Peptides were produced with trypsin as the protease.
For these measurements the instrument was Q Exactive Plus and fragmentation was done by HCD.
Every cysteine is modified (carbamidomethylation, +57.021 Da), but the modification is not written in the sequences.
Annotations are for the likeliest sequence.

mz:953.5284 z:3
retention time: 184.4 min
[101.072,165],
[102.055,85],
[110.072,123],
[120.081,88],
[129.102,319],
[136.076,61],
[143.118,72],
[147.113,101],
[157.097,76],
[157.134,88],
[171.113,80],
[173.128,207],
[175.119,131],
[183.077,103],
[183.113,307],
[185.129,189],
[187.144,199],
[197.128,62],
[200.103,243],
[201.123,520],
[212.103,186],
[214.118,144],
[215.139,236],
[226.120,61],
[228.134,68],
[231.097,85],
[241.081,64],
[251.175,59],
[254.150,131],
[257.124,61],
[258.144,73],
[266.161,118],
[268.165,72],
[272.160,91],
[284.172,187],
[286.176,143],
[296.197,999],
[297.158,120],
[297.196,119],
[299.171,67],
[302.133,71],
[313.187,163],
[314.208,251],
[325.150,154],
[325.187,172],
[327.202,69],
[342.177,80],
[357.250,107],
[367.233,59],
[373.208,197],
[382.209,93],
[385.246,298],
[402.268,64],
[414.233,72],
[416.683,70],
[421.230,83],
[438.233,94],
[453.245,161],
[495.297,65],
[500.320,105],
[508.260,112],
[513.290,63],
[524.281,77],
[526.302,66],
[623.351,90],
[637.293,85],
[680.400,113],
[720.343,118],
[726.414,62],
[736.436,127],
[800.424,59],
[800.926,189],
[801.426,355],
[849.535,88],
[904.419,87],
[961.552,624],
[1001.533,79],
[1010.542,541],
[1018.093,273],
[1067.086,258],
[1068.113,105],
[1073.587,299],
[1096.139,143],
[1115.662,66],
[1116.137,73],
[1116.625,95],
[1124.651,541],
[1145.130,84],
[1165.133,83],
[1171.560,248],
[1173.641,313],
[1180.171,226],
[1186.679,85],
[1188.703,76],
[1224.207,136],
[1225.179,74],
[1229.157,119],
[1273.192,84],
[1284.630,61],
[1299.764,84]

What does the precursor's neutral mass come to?
Result 2857.563 Da; calc: (m/z − 1.00728) × 3.

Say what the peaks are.
m/z 147.113: y1 +K
m/z 284.172: y2 +H
m/z 421.230: y3 +H
m/z 508.260: y4 +S
m/z 1171.560: y9
m/z 1284.630: y10 +L
m/z 1010.542: y17^2
m/z 1067.086: y18^2 +L
m/z 1116.625: y19^2 +V
m/z 1145.130: y20^2 +G
m/z 1173.641: y21^2 +G
m/z 1273.192: y23^2 +AQ
m/z 201.123: b2 +VT
m/z 314.208: b3 +I
m/z 385.246: b4 +A
m/z 726.414: b8
m/z 129.102: y1-H2O
m/z 266.161: y2-H2O
m/z 720.343: y6-H3PO4
m/z 1073.587: y9-H3PO4
m/z 1186.679: y10-H3PO4
m/z 1299.764: y11-H3PO4
m/z 961.552: y17-H3PO4^2
m/z 1001.533: y17-H2O^2
m/z 1018.093: y18-H3PO4^2
m/z 1096.139: y20-H3PO4^2
m/z 1124.651: y21-H3PO4^2
m/z 1165.133: y21-NH3^2
m/z 1229.157: y22-NH3^2
m/z 1224.207: y23-H3PO4^2
m/z 183.113: b2-H2O
m/z 296.197: b3-H2O
m/z 367.233: b4-H2O
m/z 495.297: b5-H2O
m/z 173.128: a2
m/z 357.250: a4
m/z 143.118: int. AV-CO
m/z 157.097: int. GV
m/z 157.134: int. IA-CO
m/z 171.113: int. AV
m/z 185.129: int. IA
m/z 187.144: int. TI-CO
m/z 197.128: int. TI-H2O
m/z 200.103: int. AQ
m/z 212.103: int. PN
m/z 214.118: int. GGV
m/z 215.139: int. TI
m/z 228.134: int. NI
m/z 257.124: int. AQG
m/z 268.165: int. TIA-H2O
m/z 286.176: int. TIA
m/z 299.171: int. QAV
m/z 313.187: int. IAQ
m/z 325.187: int. LPN
m/z 327.202: int. GGVL
m/z 342.177: int. QGGV
m/z 414.233: int. TIAQ
m/z 453.245: int. PNIQ
m/z 524.281: int. PNIQA
m/z 623.351: int. PNIQAV
m/z 101.072: imm Q
m/z 102.055: imm E
m/z 110.072: imm H

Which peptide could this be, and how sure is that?
VTIAQGGVLPNIQAVLLPKKT[+79.9663]ESHHK
Match probability: 0.95
Competing matches: none close

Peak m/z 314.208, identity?
At m/z 314.208: b3, corresponding to the first 3 residues (VTI), charge 1+.